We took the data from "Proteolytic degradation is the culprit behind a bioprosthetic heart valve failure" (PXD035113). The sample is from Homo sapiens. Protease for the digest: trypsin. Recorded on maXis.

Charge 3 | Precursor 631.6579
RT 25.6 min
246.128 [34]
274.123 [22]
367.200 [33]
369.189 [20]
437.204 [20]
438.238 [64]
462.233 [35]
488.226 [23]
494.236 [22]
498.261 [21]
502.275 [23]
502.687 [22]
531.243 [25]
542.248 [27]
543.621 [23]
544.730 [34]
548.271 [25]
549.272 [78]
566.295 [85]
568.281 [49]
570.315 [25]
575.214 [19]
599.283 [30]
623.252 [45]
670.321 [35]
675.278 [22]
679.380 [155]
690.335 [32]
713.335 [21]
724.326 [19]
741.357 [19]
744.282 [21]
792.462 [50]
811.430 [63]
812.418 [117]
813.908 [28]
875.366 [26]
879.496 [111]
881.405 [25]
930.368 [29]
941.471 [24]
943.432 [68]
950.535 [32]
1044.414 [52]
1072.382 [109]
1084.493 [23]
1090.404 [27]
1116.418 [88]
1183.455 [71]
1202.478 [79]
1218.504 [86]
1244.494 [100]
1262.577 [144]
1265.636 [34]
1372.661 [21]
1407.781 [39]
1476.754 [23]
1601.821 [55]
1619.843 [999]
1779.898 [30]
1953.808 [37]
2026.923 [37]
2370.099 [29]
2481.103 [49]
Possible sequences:
* C[Carbamidomethyl]LPDRETAASLLQAGYK 99%
Modifications: carbamidomethylation on C1
Elemental formula: C81H133N23O27S
Monoisotopic mass: 1891.9462 Da
Cleavages seen: 8 of 16
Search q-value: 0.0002
Species: Homo sapiens
Order not shown by the fragments: C1-L2, P3-A8, G15-K17
Identified fragments: 246.13 (a2), 274.12 (b2), 367.20 (y3), 369.19 (internal PDR), 438.24 (y4), 542.25 (b10-H2O²⁺), 549.27 (y5-NH3), 566.30 (y5), 599.28 (b11-NH3²⁺), 670.32 (internal PDRETA), 679.38 (y6), 792.46 (y7), 879.50 (y8), 943.43 (b8), 950.54 (y9), 1601.82 (y15-H2O), 1619.84 (y15)